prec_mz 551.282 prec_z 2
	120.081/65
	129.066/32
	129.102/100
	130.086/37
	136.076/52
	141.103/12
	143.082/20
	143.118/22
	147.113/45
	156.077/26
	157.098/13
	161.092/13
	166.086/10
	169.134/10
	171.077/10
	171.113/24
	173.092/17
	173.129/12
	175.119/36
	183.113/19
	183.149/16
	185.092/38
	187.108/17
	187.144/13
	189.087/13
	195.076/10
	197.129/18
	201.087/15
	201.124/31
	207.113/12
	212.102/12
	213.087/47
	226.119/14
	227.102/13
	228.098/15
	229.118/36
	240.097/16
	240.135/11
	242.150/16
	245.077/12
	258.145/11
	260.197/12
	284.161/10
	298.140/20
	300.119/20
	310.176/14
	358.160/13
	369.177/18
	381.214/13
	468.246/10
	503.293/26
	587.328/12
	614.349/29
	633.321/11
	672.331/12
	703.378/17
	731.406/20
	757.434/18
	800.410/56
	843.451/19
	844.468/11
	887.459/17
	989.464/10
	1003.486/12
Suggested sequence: STIGAGAYAYK, probability 85%
Modified residues: none
Cleavages seen: 5 of 10
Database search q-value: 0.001
Protein: Apoptosis-inducing factor 1, mitochondrial (Aifm1, Q9Z0X1)
Location: 75-85
Organism: Mus musculus
Residues whose order the peaks leave open: S1-T2, I3-A5, G6-Y8
Annotation: 129.102 [y1-H2O], 136.076 [imm(Y)], 147.113 [y1], 130.086 [y1-NH3], 310.176 [y2], 189.087 [b2], 381.214 [y3], 161.092 [a2], 672.331 [y6], 284.161 [b3-H2O], 171.077 [b2-H2O]

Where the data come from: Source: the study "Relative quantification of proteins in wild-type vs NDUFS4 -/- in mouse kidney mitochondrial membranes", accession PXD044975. The sample was prepared from Mus musculus. Sample details: material: kidney mitochondrial membranes; genotype: Ndufs4 knockout (-/-); health: Leigh syndrome model; time: age 4-5 weeks. The protease here was trypsin. Mass spectrometer Q Exactive HF, fragmentation HCD.